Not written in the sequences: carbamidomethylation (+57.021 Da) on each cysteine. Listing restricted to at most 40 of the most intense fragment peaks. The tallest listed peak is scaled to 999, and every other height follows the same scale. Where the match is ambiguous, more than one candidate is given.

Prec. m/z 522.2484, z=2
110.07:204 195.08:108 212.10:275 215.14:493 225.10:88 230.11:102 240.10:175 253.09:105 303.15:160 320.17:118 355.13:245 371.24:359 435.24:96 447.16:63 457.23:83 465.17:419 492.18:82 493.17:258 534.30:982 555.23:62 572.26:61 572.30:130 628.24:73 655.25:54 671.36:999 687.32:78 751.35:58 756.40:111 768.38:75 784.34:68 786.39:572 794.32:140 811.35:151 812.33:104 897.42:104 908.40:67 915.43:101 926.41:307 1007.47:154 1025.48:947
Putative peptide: QEDHYRPV
Posterior probability: 0.99
Modifications: none
Chemical formula: C45H66N14O15
Monoisotopic mass: 1042.4832 Da
Precursor error: -0.9 ppm
Intensity explained: 67%
Source protein: Cytochrome b-c1 complex subunit 1, mitochondrial (ucr-1, P98080)
Location: 210-217
Protein's organism: Caenorhabditis elegans
Neutral mass: 1042.482 Da
Termini: one end was not made by the enzyme
Peaks accounted for:
- y2, 215.14
- y3, 371.24
- y4, 534.30
- y5, 671.36
- y6, 786.39
- y7, 915.43
- b7, 926.41
- y6-18, 768.38
- y7-18, 897.42
- b2-18, 240.10
- b3-18, 355.13
- b4-18, 492.18
- b4-17, 493.17
- b5-18, 655.25
- b6-18, 811.35
- b6-17, 812.33
- b7-18, 908.40
- a2, 230.11
- DH-28 internal, 225.10
- DH internal, 253.09
- YR internal, 320.17
- HYR internal, 457.23
- DHYR internal, 572.26
- imm(H), 110.07

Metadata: Sample from Caenorhabditis elegans. Experimental condition: strain: syp-4::ha(ie29); gfp::cosa-1(meIs8); genotype: HA-tagged SYP-4, GFP-tagged COSA-1; material: meiotic nuclei from germline; time: young adult (48 hours after L1); medium: peptone-enriched nematode growth medium with E. coli OP50; treatment: bait: anti-HA antibody (SYP-4::HA); extract: anti-HA immunoprecipitation, in-gel digestion. The digesting enzyme was chymotrypsin.